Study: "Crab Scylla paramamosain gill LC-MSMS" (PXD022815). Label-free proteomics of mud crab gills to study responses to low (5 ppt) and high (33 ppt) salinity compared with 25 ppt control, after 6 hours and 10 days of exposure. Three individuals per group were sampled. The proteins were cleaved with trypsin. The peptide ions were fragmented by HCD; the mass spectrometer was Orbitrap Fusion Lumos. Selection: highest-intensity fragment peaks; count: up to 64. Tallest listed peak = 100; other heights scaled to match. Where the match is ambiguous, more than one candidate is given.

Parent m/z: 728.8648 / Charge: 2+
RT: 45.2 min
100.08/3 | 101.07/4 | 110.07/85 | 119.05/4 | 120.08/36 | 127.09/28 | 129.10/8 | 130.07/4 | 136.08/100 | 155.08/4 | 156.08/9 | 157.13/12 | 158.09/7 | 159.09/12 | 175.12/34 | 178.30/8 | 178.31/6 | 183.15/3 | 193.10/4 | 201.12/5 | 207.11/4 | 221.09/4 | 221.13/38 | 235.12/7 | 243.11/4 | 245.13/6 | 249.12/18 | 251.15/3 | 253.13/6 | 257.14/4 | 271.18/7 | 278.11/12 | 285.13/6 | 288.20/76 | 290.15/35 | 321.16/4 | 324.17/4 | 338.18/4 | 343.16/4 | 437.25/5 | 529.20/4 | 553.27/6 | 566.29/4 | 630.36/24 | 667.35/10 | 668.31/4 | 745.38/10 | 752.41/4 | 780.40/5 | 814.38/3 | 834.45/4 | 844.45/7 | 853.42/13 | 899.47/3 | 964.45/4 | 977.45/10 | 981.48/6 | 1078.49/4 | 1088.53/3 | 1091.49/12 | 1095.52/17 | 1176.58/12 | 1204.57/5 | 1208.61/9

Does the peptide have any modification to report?
No modification to report.

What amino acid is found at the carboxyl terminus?
R, arginine.

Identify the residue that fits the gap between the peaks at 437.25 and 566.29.
Between the peaks lies a gap of 129.04, matching glutamate (E), for which the residue mass is 129.04.

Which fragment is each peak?
175.12: y1, 338.18: y2, 437.25: y3, 566.29: y4, 667.35: y5, 853.42: y6, 981.48: y7, 1095.52: y8, 1208.61: y9, 249.12: b2, 158.09: y1-NH3, 321.16: y2-NH3, 964.45: y7-NH3, 1078.49: y8-NH3, 221.13: a2, 243.11: internal-NQ, 101.07: imm(Q), 120.08: imm(F), 136.08: imm(Y), 159.09: imm(W)

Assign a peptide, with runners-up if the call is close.
TFINQWTEVYR (0.99)

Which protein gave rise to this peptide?
EF-hand domain-containing protein (O3P69_013043, A0AAW0TUB6), residues 184 to 194.